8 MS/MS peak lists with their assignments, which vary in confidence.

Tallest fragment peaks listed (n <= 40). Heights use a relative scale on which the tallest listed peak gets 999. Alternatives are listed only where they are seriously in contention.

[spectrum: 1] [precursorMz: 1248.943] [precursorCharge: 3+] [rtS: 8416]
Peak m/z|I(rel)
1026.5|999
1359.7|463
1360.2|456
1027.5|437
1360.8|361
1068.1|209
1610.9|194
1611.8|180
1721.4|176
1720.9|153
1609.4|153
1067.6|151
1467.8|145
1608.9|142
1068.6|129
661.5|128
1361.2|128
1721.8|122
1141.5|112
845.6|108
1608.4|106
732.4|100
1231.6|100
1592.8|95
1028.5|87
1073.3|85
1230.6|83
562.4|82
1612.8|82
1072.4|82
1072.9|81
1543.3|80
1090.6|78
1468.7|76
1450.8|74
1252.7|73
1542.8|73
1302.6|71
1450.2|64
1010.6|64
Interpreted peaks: 1026.5 y_9, 1359.7 b_23^2, 1027.5 y_9 M+1, 1610.9 y_14, 1611.8 y_14 M+1, 1720.9 b_30^2, 1067.6 b_18^2, 1608.9 a_14, 661.5 b_4, 1141.5 y_10, 845.6 b_6, 732.4 b_5, 1592.8 y_14-H2O, 562.4 b_3, 1302.6 b_22^2, 1450.2 y_26^2
Hits:
1. [+304.2054]-GSLVALGFSDGQEARPEDIGWLN[+0.9840]GYNETTGER at M+1, tentative, 50%
2. [+304.2054]-GSLVALGFSDGQ[+0.9840]EARPEDIGWLN[+0.9840]GYNETTGER, speculative, 20%
3. anything else, speculative, 30%

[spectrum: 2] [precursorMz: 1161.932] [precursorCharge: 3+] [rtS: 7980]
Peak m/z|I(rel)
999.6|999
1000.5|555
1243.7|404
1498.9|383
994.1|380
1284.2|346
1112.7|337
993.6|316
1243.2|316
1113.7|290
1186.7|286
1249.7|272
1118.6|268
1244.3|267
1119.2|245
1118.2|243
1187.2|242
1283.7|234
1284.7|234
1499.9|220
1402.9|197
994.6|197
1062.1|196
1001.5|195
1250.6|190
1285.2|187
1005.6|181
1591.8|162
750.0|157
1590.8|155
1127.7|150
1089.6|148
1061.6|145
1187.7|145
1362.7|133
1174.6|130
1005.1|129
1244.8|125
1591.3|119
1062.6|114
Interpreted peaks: 999.6 y_8, 1000.5 y_8 M+1, 1498.9 b_7, 1112.7 y_9, 993.6 y_16^2, 1243.2 b_15^2, 1113.7 y_9 M+1, 1186.7 b_14^2, 1249.7 y_10, 1118.2 b_13^2, 1499.9 b_7 M+1, 1250.6 y_10 M+1, 750.0 b_7^2, 1127.7 b_4, 1061.6 b_12^2 or b_21^3, 1362.7 y_11, 1005.1 b_11^2, 1591.3 b_21^2
Hits:
1. [+304.2054]-FNK[+304.2054]EQQN[+0.9840]AFYEILHLPNLNEEQR, fair, 75%
2. [+304.2054]-FNK[+304.2054]EQQ[+0.9840]NAFYEILHLPNLNEEQR, speculative, 5%
3. [+304.2054]-FNK[+304.2054]EQ[+0.9840]QNAFYEILHLPNLNEEQR, speculative, 5%

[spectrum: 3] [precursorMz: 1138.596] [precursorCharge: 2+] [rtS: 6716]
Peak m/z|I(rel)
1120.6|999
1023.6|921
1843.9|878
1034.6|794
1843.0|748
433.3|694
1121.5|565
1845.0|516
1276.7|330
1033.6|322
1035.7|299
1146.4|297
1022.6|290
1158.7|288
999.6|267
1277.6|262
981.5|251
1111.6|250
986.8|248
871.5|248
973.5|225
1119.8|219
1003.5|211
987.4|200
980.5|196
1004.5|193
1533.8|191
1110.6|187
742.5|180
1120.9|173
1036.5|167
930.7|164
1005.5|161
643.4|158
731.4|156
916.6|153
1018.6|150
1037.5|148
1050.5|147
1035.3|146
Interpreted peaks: 1843.9 y_16 M+1, 1843.0 y_16, 433.3 b_1, 1276.7 y_11, 999.6 b_6, 1277.6 y_11 M+1, 981.5 b_6-H2O, 871.5 b_5, 1533.8 y_13, 742.5 b_4, 643.4 b_3, 1050.5 y_9
Hits:
1. [+304.2054]-QPLVEQPEEYALQVN[+0.9840]GR at M+1, fair, 65%
2. anything else, speculative, 35%

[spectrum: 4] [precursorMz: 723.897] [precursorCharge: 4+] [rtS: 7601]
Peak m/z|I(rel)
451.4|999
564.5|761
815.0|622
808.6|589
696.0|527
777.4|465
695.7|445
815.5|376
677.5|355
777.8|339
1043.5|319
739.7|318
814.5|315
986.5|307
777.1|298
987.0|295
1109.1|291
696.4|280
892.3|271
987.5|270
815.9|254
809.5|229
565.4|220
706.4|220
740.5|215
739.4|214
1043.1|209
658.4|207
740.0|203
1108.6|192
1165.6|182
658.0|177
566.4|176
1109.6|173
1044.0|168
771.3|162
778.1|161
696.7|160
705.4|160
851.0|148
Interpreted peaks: 451.4 y_1, 564.5 y_2, 808.6 y_4, 677.5 y_3, 1043.5 b_16^2, 814.5 b_12^2, 986.5 b_15^2, 809.5 y_4 M+1, 565.4 y_2 M+1, 1108.6 b_17^2
Hits:
1. [+304.2054]-IITHPNFN[+0.9840]GNTLDNDIMLIK[+304.2054], fair, 65%
2. [+304.2054]-IITHPN[+0.9840]FNGNTLDNDIMLIK[+304.2054], speculative, 10%
3. [+304.2054]-IITHPNFNGN[+0.9840]TLDNDIMLIK[+304.2054], speculative, 10%
4. anything else, speculative, 15%

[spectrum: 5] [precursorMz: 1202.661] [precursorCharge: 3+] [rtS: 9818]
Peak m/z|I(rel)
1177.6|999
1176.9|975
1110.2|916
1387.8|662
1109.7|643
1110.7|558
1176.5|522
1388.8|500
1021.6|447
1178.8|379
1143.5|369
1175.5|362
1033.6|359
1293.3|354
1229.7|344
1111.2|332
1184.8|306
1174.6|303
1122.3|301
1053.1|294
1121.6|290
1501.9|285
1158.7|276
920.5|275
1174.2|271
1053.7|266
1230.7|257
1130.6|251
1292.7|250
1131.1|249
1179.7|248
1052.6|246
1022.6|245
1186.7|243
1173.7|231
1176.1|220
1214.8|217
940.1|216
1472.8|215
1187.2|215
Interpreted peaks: 1177.6 y_9, 1387.8 y_11, 1109.7 b_17^2, 1388.8 y_11 M+1, 1021.6 y_7, 1033.6 b_6, 1229.7 b_8, 1501.9 y_12, 920.5 y_6, 1230.7 b_8 M+1, 1130.6 b_7, 1292.7 b_21^2, 1131.1 y_19-H2O^2, 1052.6 b_16^2, 1022.6 y_7 M+1, 1214.8 b_19^2
Hits:
1. [+304.2054]-MALNLWPVPHGLEDLLNPIGVTGSNPNK[+304.2054] at M+1, speculative, 25%
2. [+304.2054]-MALNLWPVPHGLEDLLN[+0.9840]PIGVTGSNPNK[+304.2054], speculative, 15%
3. [+304.2054]-MALN[+0.9840]LWPVPHGLEDLLNPIGVTGSNPNK[+304.2054], speculative, 10%
4. anything else, tentative, 50%

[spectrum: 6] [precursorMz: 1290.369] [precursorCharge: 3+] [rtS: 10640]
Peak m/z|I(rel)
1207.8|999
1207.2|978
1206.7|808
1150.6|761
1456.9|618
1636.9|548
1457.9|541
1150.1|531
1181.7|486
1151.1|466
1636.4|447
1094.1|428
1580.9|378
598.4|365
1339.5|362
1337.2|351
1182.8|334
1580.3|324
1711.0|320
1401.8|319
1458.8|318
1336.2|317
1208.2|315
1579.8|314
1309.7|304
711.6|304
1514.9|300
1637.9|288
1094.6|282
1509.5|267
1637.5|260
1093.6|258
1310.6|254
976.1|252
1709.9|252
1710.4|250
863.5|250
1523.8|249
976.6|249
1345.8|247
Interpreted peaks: 1207.2 b_17^2, 1150.6 b_16^2, 1456.9 y_9, 1457.9 y_9 M+1, 1181.7 y_7, 1636.4 b_24^2, 1094.1 b_15^2, 598.4 y_2, 1182.8 y_7 M+1, 1580.3 b_23^2, 1401.8 b_20^2, 1309.7 y_8, 711.6 y_3, 1514.9 b_9, 1310.6 y_8 M+1, 1709.9 b_25^2 or b_11-NH3
Hits:
1. [+304.2054]-RPLWLNWEN[+0.9840]PDIMSELLFQNNEIIFK[+304.2054], speculative, 35%
2. [+304.2054]-RPLWLN[+0.9840]WENPDIMSELLFQNNEIIFK[+304.2054], speculative, 35%
3. [+304.2054]-RPLWLNWENPDIMSELLFQ[+0.9840]NNEIIFK[+304.2054], speculative, 10%
4. [+304.2054]-RPLWLNWENPDIMSELLFQN[+0.9840]NEIIFK[+304.2054], speculative, 5%
5. anything else, speculative, 15%

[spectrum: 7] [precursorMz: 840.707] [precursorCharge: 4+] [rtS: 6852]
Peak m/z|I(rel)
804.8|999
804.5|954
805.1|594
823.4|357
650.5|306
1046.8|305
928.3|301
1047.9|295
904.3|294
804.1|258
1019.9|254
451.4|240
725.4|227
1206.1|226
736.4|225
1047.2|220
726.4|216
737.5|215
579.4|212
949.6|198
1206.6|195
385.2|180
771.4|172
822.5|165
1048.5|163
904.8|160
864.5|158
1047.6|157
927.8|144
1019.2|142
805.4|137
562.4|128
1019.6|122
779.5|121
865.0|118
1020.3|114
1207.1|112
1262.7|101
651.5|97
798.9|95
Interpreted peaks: 650.5 y_3, 451.4 y_1, 1206.1 b_17^2, 579.4 y_2, 949.6 y_6, 1048.5 b_7-NH3 or y_7, 864.5 b_10^2, 562.4 y_2-NH3, 779.5 y_4, 1262.7 b_18^2, 651.5 y_3 M+1
Hits:
1. [+304.2054]-N[+0.9840]GFIQSLK[+304.2054]DDPSQSANVLGEAQK[+304.2054], tentative, 60%
2. [+304.2054]-NGFIQSLK[+304.2054]DDPSQSAN[+0.9840]VLGEAQK[+304.2054], speculative, 10%
3. [+304.2054]-NGFIQSLK[+304.2054]DDPSQ[+0.9840]SANVLGEAQK[+304.2054], speculative, 10%
4. [+304.2054]-NGFIQ[+0.9840]SLK[+304.2054]DDPSQSANVLGEAQK[+304.2054], speculative, 5%
5. anything else, speculative, 15%

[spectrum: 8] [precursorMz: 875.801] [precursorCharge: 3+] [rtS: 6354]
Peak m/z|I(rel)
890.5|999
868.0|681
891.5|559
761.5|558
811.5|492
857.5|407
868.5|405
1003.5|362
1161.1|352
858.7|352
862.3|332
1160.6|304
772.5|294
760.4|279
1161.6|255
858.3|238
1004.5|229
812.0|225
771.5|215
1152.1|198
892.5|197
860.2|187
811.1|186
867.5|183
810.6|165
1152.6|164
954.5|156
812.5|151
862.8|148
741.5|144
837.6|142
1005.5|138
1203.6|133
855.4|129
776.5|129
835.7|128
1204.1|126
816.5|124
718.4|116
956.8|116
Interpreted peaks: 890.5 y_7, 868.0 b_10^2, 891.5 y_7 M+1, 811.5 y_11^2, 1003.5 b_6, 1004.5 b_6 M+1, 1152.1 b_15^2, 810.6 b_9^2, 741.5 b_4
Hits:
1. [+304.2054]-GLHEFDALK[+304.2054]DPEVNEFR at M+1, fair, 65%
2. anything else, speculative, 35%

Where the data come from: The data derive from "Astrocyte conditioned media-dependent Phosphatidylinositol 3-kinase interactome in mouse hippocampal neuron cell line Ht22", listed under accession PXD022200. The specimen is from Mus musculus. Experimental condition: strain: Ht22; material: cells; extract: PI3K p85 immunoprecipitate; mixed channels: astrocyte conditioned media x3, cell-free media x3, blocking-peptide negative control. Enzyme: trypsin. Fragmentation was carried out by CID, with Orbitrap Fusion as the instrument. The fragment scans are low resolution (about ±0.5 m/z).